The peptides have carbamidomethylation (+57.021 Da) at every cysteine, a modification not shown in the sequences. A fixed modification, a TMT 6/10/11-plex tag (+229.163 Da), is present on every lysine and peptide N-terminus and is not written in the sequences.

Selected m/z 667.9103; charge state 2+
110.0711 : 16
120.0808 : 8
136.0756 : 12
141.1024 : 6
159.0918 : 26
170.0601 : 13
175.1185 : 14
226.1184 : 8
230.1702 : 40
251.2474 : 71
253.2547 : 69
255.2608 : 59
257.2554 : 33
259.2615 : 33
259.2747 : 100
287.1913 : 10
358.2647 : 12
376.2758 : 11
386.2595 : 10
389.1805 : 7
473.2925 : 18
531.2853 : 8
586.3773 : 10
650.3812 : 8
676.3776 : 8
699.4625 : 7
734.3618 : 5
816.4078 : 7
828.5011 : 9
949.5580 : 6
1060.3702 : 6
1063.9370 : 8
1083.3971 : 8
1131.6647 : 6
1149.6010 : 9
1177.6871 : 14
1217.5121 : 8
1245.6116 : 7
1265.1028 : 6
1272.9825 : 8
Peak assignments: 230.1702 cleaved tag | 287.1913 b1 | 358.2647 a2 | 376.2758 y1 | 386.2595 b2 | 473.2925 b3 | 586.3773 b4 | 699.4625 b5 | 828.5011 b6 | 949.5580 y6
Proposed peptide: GVSLLEMK (probable)
Modified residues: only the fixed ones; Molecular formula: C54[13C]8H109N11[15N]2O16S; Theoretical neutral mass: 1333.8045 Da; Precursor mass error: +1.2 ppm; Protein's organism: Mytilus galloprovincialis; Measured neutral mass: 1333.806 Da

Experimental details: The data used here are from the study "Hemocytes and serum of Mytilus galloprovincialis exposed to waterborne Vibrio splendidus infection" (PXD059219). This one is from Mytilus galloprovincialis. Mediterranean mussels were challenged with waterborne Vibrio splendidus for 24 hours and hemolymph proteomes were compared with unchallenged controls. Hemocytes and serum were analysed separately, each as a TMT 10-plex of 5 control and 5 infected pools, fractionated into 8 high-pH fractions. Conditions of this sample: run type: fraction series; material: hemocytes; tmt mix: 5 control and 5 Vibrio splendidus infected pools; fraction: high pH fraction 6. Digested with trypsin. Data were collected on LTQ Orbitrap Elite.